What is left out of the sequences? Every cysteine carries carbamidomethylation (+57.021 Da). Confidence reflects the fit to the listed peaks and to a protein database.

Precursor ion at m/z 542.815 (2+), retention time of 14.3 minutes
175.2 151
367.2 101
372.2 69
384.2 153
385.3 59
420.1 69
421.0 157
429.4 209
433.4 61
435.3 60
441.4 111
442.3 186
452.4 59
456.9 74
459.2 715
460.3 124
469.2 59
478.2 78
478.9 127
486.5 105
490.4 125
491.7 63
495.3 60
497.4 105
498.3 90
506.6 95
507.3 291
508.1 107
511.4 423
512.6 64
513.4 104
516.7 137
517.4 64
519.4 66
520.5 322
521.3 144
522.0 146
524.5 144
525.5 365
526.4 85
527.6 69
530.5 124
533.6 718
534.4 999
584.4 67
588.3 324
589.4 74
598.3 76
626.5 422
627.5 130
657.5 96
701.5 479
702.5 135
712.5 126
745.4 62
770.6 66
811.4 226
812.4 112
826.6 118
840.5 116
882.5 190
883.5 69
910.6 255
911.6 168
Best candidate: LNRIEGQVR (confidence 99%)
Chemical formula: C45H81N17O14
Observed mass: 1083.615 Da
Order not shown by the fragments: G6-Q7
Explained peaks: parent-H2O 2+ (533.6) | y4 (459.2) | y6 (701.5) | b5 (626.5) | y5 (588.3) | b8 (910.6) | b7 (811.4) | y7 2+ (429.4) | a8 (882.5) | b8 M+1 (911.6) | b3 (384.2) | y1 (175.2) | y6 M+1 (702.5) | b5 M+1 (627.5) | y4 M+1 (460.3) | y7-NH3 (840.5) | b7 M+1 (812.4) | b4 (497.4) | y8 2+ (486.5) | b3-NH3 (367.2) | a5 (598.3) | y5 M+1 (589.4)

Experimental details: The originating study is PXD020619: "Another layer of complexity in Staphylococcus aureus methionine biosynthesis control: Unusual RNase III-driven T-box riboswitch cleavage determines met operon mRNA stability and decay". The sample analysed here came from Staphylococcus aureus subsp. aureus str. Newman. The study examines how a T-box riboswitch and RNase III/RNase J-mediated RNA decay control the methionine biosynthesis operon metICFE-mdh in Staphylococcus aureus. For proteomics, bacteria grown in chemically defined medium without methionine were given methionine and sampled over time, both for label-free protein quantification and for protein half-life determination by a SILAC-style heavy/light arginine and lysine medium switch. Conditions of this sample: strain: Newman; material: cells; medium: chemically defined medium without methionine; treatment: methionine addition after methionine deprivation; dose: 10 mM methionine; time: 240 min after methionine addition; method: Orbitrap Elite, label-free. Proteins were subjected to digestion with trypsin. The peptide ions were fragmented by CID. Low-resolution MS/MS; allow 0.5 m/z on fragment masses.